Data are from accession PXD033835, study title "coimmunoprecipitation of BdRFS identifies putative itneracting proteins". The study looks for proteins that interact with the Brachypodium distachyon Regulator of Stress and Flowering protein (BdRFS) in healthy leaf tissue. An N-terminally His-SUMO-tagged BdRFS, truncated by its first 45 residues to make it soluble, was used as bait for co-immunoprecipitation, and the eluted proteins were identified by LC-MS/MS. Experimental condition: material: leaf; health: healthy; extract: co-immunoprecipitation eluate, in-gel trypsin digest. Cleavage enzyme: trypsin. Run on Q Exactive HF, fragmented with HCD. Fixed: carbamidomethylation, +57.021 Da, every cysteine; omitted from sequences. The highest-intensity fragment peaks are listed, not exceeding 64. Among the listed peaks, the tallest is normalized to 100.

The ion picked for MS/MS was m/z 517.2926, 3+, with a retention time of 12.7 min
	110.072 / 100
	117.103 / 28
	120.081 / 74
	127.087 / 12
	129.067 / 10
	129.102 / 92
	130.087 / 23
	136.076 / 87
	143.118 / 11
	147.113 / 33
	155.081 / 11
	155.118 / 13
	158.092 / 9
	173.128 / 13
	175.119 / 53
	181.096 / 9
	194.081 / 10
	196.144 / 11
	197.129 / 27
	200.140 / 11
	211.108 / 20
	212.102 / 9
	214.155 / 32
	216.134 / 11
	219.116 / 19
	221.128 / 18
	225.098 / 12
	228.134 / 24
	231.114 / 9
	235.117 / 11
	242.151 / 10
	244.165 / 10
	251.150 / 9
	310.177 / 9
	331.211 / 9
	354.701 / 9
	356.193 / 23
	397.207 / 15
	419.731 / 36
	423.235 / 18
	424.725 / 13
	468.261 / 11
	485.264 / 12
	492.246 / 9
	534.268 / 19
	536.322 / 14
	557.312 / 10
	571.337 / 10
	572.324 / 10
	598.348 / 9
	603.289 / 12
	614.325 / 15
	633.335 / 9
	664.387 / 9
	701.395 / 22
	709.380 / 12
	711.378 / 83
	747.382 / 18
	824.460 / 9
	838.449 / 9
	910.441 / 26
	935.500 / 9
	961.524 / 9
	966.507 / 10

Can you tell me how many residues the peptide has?
Number of residues: 14.

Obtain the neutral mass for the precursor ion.
1548.856 Da. Working: subtract the proton mass 1.00728 from the m/z, then multiply by 3.

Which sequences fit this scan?
QLPIHHIPGPEGVR
Posterior probability: 99%
Other possibilities: none close

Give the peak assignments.
- y1, 175.119
- y3, 331.211
- y5, 557.312
- y6, 614.325
- y7, 711.378
- y7^2, 356.193
- y8, 824.460
- y9, 961.524
- b2, 242.151
- y1-NH3, 158.092
- b5-H2O, 571.337
- b5-NH3, 572.324
- b6-NH3, 709.380
- b6-H2O^2, 354.701
- a2, 214.155
- PIHH internal, 485.264
- PIHHI internal, 598.348
- imm. H, 110.072

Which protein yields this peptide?
NAD-dependent epimerase/dehydratase domain-containing protein (LOC100824332, I1IKR6), residues 285 to 298.

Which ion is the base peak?
That peak, m/z 110.072, is imm. H: the immonium ion of histidine.